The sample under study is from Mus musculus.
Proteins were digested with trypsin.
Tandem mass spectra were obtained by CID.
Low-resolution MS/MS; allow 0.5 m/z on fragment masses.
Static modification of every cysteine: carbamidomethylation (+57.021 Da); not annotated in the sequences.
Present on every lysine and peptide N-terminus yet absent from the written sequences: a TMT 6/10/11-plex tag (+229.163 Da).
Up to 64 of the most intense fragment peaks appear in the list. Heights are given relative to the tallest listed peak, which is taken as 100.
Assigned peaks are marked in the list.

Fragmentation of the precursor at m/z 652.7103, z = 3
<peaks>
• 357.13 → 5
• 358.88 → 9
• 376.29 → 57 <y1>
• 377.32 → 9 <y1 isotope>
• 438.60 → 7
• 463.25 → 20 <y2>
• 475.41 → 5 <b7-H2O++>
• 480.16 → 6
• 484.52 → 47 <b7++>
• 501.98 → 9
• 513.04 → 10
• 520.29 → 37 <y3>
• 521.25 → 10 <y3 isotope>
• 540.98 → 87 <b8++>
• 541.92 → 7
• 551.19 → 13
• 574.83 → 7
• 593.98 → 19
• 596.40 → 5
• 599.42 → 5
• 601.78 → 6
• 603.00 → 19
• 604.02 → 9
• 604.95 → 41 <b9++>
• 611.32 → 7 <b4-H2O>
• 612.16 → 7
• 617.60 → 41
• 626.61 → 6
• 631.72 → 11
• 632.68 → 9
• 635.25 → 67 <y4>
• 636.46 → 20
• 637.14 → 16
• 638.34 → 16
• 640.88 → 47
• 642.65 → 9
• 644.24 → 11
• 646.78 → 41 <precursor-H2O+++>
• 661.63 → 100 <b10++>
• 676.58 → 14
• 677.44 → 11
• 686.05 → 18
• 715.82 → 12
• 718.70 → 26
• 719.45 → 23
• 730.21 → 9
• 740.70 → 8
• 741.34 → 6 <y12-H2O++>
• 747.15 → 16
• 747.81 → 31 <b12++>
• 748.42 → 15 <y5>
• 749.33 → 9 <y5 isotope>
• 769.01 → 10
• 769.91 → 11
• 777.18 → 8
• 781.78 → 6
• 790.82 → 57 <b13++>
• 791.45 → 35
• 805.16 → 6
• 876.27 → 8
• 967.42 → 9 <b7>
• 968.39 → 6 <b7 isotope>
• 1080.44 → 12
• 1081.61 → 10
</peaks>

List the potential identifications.
QVDGPQLLQLDGSK
Probability correct: 0.99

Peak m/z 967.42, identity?
The ion at m/z 967.42 is b7, corresponding to the first 7 residues (QVDGPQL), charge 1+.

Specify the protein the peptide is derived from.
Sterile alpha motif domain-containing protein 14 (Samd14, Q8K070), residues 351 to 364.

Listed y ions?
y1, y2, y3, y4 and y5.

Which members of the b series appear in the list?
b7, b8, b9, b10, b12 and b13.